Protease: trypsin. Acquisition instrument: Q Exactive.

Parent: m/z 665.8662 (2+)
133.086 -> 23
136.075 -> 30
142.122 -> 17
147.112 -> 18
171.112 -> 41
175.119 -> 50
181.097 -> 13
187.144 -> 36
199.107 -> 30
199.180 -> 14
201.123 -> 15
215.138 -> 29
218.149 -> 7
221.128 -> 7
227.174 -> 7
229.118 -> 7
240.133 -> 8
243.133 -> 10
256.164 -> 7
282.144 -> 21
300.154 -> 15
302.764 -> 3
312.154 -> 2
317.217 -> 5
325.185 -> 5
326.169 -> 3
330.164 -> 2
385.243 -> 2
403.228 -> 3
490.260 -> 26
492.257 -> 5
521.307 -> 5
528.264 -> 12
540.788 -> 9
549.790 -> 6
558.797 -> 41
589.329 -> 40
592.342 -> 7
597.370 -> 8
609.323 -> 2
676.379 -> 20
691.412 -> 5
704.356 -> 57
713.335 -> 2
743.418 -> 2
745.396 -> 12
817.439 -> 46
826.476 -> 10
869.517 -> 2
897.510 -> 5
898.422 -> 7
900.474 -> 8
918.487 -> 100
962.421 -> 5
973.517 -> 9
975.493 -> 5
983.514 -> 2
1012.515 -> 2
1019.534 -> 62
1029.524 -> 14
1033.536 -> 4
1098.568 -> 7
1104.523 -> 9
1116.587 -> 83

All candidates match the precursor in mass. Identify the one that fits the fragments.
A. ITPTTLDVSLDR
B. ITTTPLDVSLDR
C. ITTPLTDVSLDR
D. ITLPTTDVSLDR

It's A: ITPTTLDVSLDR.

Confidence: 0.99
Fragment annotation:
171.112,int TP-CO
175.119,y1
181.097,int TP-H2O
187.144,a2
199.107,int TP
201.123,int SL
215.138,b2
229.118,int LD
282.144,int TPT-H2O
300.154,int TPT
312.154,int TLD-H2O
330.164,int TLD
403.228,y3
490.260,y4
528.264,int PTTLD
549.790,y10-H2O^2
558.797,y10^2
589.329,y5
609.323,y11^2
704.356,y6
817.439,y7
900.474,y8-H2O
918.487,y8
1019.534,y9
1098.568,y10-H2O
1116.587,y10